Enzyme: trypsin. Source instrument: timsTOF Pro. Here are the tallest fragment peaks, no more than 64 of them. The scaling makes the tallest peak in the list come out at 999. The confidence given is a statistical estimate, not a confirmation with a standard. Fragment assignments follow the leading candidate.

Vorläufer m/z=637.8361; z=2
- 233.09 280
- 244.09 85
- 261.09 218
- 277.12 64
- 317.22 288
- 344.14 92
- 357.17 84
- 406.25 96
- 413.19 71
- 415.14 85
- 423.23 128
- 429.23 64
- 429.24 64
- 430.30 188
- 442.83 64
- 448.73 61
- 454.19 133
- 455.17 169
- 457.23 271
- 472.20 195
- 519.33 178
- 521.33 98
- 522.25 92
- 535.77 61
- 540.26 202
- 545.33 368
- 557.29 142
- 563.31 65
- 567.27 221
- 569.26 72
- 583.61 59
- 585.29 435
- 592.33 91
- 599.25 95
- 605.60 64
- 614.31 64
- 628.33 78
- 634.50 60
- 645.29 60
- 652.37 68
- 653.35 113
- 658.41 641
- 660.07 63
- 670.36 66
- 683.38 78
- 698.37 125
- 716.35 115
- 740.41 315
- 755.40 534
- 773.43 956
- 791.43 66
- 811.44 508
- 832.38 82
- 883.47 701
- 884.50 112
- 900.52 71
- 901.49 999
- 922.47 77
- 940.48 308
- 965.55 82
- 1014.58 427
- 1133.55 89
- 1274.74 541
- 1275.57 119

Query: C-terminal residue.
Lysine, K.

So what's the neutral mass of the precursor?
That works out to 1273.658 Da: (m/z − 1.00728) × 2.

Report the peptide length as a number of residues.
11 residues.

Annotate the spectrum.
317.22	y3 +LGK
430.30	y4 +I
545.33	y5 +D
658.41	y6 +L
773.43	y7 +D
901.49	y8 +Q
1014.58	y9 +I
261.09	b2 +EM
599.25	b5-H2O
233.09	a2
344.14	internal DLD
357.17	internal IQD
457.23	internal DLDI
472.20	internal QDLD

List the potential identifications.
EMIQDLDILGK (99%)
Likely also present: GEFEAGFITFR (2+, m/z 637.31): y3 423.23, y5 683.38, y6 740.41, y7 811.44, y8 940.48